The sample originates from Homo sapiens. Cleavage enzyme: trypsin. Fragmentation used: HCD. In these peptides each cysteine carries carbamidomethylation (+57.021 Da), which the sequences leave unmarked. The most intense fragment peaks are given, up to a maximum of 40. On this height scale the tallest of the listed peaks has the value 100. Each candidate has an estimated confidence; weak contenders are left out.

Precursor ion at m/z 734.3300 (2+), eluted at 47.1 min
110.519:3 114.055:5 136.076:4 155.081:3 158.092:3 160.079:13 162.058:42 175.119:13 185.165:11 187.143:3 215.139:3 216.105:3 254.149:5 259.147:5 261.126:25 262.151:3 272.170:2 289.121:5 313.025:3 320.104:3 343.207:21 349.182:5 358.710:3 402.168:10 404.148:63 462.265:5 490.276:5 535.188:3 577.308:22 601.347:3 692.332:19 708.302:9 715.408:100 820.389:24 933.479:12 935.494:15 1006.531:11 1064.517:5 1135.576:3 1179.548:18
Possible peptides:
- [Acetyl]-M[Oxidation]VDMLQDSFPAR [secure, 99%]
Elemental formula: C62H98N16O21S2; Error: -5.4 ppm; Matched intensity: 55%; Bonds covered: 9 of 11; Source protein: Retinaldehyde-binding protein 1 (RLBP1, P12271); Location: 223-234
Annotated peaks:
110.519 3 ?
114.055 5 ?
136.076 4 ?
155.081 3 ?
158.092 3 y1-NH3
160.079 13 ?
162.058 42 a1
175.119 13 y1
185.165 11 ?
187.143 3 ?
215.139 3 ?
216.105 3 ?
254.149 5 ?
259.147 5 ?
261.126 25 a2
262.151 3 ?
272.170 2 ?
289.121 5 b2
313.025 3 ?
320.104 3 ?
343.207 21 y3
349.182 5 ?
358.710 3 ?
402.168 10 ?
404.148 63 b3
462.265 5 ?
490.276 5 y4
535.188 3 b4
577.308 22 y5
601.347 3 ?
692.332 19 y6
708.302 9 ?
715.408 100 ?
820.389 24 y7
933.479 12 y8
935.494 15 ?
1006.531 11 ?
1064.517 5 y9
1135.576 3 ?
1179.548 18 y10